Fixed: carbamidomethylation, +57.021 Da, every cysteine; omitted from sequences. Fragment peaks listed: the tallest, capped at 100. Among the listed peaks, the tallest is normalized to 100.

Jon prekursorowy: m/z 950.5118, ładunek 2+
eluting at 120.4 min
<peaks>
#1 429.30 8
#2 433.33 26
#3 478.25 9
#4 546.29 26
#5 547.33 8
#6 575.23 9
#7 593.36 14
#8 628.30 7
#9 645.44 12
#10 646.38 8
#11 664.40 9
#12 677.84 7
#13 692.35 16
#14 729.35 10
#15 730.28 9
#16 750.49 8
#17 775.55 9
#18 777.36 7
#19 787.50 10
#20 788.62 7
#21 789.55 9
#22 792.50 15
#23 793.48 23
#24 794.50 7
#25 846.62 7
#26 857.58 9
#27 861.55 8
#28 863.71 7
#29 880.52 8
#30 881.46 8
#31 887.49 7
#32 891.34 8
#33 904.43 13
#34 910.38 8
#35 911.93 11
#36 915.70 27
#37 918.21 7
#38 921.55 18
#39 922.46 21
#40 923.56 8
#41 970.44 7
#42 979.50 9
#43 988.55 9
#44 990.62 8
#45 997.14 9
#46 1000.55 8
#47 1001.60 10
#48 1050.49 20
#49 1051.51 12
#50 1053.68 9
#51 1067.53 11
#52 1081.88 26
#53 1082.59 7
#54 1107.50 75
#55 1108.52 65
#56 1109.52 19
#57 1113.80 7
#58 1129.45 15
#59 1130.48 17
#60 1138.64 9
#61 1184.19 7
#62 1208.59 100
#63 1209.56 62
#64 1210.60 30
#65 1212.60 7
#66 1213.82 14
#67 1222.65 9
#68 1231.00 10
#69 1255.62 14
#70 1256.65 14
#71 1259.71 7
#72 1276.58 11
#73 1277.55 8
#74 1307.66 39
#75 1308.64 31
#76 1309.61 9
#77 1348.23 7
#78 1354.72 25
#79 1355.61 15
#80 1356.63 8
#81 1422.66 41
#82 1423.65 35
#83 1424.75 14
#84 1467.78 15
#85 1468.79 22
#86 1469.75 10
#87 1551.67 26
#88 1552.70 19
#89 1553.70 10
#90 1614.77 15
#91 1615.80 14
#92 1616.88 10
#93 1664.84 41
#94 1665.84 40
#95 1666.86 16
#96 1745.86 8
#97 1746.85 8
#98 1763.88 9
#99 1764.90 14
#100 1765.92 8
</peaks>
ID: K[+8.0142]VLEDVTGEEFVLFMK[+8.0142] 0.99
Mass error: +3.0 ppm
Protein match: Apoptosis inhibitor 5 (API5, Q9BZZ5)
Position in protein: 181-196
Organism: Homo sapiens
Precursor neutral mass: 1899.009 Da
Fragment matches:
- y3, 433.33
- b4, 478.25
- y4, 546.29
- y4 isotope, 547.33
- b5-H2O, 575.23
- b5, 593.36
- y5, 645.44
- a6, 664.40
- b12^2+, 677.84
- b6, 692.35
- y6, 792.50
- b7, 793.48
- b7 isotope, 794.50
- y7-NH3, 904.43
- y7, 921.55
- b9, 979.50
- y8, 1050.49
- y8 isotope, 1051.51
- y9, 1107.50
- y10, 1208.59
- y10 isotope, 1209.56
- b11, 1255.62
- y11, 1307.66
- y11 isotope, 1308.64
- b12, 1354.72
- b12 isotope, 1355.61
- y12, 1422.66
- y12 isotope, 1423.65
- b13, 1467.78
- y13, 1551.67
- y13 isotope, 1552.70
- b14, 1614.77
- b14 isotope, 1615.80
- y14, 1664.84
- y14 isotope, 1665.84
- b15, 1745.86
- y15, 1763.88

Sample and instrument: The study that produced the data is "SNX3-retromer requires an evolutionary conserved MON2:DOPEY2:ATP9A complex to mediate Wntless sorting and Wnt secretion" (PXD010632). Sample from Homo sapiens. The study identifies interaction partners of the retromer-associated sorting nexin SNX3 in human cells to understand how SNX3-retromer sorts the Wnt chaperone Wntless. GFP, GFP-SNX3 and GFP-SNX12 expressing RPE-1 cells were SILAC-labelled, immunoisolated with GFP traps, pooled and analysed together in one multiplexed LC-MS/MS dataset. Sample details: strain: RPE-1; material: cell lysate; extract: GFP nanotrap immunoprecipitation; silac channels: GFP (light), GFP-SNX3 (medium), GFP-SNX12 (heavy). The digesting enzyme was trypsin. Tandem mass spectra were obtained on LTQ Orbitrap Velos by means of CID fragmentation. The fragment scans are low resolution (about ±0.5 m/z).